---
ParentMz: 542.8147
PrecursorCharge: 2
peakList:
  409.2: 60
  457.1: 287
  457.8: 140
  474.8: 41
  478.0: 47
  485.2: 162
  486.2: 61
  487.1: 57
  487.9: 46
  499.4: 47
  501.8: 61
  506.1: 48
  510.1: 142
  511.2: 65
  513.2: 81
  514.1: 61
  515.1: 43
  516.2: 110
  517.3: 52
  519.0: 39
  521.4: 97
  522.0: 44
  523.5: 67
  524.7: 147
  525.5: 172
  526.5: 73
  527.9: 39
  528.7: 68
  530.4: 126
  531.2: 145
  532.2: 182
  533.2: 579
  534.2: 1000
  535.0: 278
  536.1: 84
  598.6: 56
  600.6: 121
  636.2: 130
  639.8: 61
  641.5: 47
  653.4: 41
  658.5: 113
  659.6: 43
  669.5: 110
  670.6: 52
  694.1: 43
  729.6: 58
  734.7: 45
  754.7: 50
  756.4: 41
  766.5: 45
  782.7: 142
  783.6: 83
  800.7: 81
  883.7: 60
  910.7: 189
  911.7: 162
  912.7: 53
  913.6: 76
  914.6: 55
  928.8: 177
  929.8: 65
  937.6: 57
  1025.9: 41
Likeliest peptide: RQAELALQR 0.99
Monoisotopic mass: 1083.6149 Da
Error: -0.0 ppm
Intensity explained: 30%
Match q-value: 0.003
Order not fixed by the main ion series: none
Peak assignments:
mz,ion
600.6,y5
729.6,y6
800.7,y7
928.8,y8
598.6,b5
669.5,b6
782.7,b7
910.7,b8
534.2,p-H2O(2+)
670.6,b6 iso1
783.6,b7 iso1
929.8,y8 iso1

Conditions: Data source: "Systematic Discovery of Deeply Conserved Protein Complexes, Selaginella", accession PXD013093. The sample was sourced from Selaginella moellendorffii. Sample details: run type: fraction series; material: green tissue; extract: native protein extract, size exclusion chromatography; fraction: SEC fraction 12. The protease used was trypsin. Data were collected on Orbitrap Fusion Lumos. Fragment m/z values are accurate only to about 0.5.